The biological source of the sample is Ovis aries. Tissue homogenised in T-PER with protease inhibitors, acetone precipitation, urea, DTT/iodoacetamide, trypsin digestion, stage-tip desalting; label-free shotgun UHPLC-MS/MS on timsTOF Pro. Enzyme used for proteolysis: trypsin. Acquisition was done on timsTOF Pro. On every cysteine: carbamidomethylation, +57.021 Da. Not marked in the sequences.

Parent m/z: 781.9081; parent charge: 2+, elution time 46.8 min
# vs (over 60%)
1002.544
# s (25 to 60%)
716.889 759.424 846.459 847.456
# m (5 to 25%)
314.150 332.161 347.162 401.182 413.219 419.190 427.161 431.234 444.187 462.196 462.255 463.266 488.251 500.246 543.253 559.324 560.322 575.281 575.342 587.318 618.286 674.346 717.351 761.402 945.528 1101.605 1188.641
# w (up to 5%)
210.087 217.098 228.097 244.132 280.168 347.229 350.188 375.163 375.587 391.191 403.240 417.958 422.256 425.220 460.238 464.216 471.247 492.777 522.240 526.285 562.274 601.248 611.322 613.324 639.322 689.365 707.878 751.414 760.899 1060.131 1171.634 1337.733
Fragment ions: 347.23 y3 | 462.26 y4 | 575.34 y5 | 759.42 y7 | 846.46 y8 | 945.53 y9 | 1002.54 y10 | 1101.61 y11 | 1188.64 y12 | 716.89 y14++ | 228.10 b2 | 375.16 b3 | 462.20 b4 | 618.29 b6 | 717.35 b7 | 492.78 y10-H2O++ | 1171.63 y12-NH3 | 707.88 y14-H2O++ | 210.09 b2-H2O | 444.19 b4-H2O | 543.25 b5-H2O | 689.37 a7 | 314.15 internal PFS-H2O | 332.16 internal PFS | 488.25 internal PFSVG | 526.29 internal PSLDL | 587.32 internal PFSVGV
ID: (+43.01)-SPFSVGVSPSLDLSK
Confidence: 0.90
PTMs: carbamylation on the N-terminus
Calculated mass: 1561.7988 Da
Precursor error: +1.8 ppm
Cleavages seen: 11 of 14
Observed mass: 1561.802 Da
Order taken from the database: P9-S10, L13-K15